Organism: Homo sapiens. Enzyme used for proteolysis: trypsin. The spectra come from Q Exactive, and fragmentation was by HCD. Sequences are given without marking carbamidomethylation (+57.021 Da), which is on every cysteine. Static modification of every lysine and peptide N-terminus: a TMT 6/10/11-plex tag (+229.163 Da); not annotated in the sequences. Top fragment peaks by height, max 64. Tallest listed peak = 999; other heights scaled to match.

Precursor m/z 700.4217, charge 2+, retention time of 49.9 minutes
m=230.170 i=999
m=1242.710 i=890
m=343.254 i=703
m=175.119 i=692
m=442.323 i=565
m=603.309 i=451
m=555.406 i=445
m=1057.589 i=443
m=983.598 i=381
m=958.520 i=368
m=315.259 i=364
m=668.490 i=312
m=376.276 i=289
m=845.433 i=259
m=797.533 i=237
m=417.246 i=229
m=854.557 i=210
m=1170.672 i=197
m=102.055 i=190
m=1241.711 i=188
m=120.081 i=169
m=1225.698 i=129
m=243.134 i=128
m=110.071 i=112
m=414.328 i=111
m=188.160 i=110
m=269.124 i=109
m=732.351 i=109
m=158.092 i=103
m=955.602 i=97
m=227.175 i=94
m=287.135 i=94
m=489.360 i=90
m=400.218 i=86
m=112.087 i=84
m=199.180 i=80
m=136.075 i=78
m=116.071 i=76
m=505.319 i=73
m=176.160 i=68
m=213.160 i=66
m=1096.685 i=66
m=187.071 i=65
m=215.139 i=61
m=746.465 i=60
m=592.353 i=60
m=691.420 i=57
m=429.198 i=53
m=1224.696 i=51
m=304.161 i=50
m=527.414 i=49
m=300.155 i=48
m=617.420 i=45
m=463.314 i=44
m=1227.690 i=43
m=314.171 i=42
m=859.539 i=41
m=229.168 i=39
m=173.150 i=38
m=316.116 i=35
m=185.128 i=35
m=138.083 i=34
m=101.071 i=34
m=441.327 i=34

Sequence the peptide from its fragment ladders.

The precursor, m/z 700.4217 with charge state 2+, has neutral mass 1398.829 Da.

y ions, from the C-terminus, starting at water plus a proton (19.018):
y1 175.119: +156.101 = R
y2 304.161: +129.042 = E
y3 417.246: +113.085 = L/I
y 603.309: +186.063 = a gap that fits W, or A + D, or E + G (order open)
y 732.351: +129.042 = E
y 845.433: +113.082 = L/I
y 958.520: +113.087 = L/I
y 1057.589: +99.069 = V
Gap between the last y ion and the whole peptide (MH+): 342.25 = L/I with the terminal +229.16

b ions in order from the N-terminus, measured from a proton (1.007):
b1 343.254: +342.247 = L/I with the terminal +229.16
b2 442.323: +99.069 = V
b3 555.406: +113.083 = L/I
b4 668.490: +113.084 = L/I
b5 797.533: +129.043 = E
b6 854.557: +57.024 = G
b7 983.598: +129.041 = E
b8 1096.685: +113.087 = L/I
Remainder from the last b ion to MH+ minus water: 285.14 = a gap that fits E + R, or V + W (order open)

This spectrum was matched to LVILEGELER, which has a computed mass of 1398.829 Da. The masses do not tell L from I, so that choice is not read from the ladders.

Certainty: very high, 99%
Peaks accounted for: 102.06 immonium E; 112.09 immonium R-NH3; 158.09 y1-NH3; 175.12 y1; 187.07 internal EG; 199.18 internal IL-CO; 213.16 internal VI; 215.14 internal LE-CO; 227.18 internal IL; 230.17 intact tag; 243.13 internal LE; 287.14 y2-NH3; 300.16 internal LEG; 304.16 y2; 315.26 a1; 316.12 internal EGE; 343.25 b1; 400.22 y3-NH3; 414.33 a2; 417.25 y3; 429.20 internal LEGE; 442.32 b2; 527.41 a3; 555.41 b3; 603.31 y5; 668.49 b4; 691.42 p-H2O++; 732.35 y6; 797.53 b5; 845.43 y7; 854.56 b6; 955.60 a7; 958.52 y8; 983.60 b7; 1057.59 y9; 1096.69 b8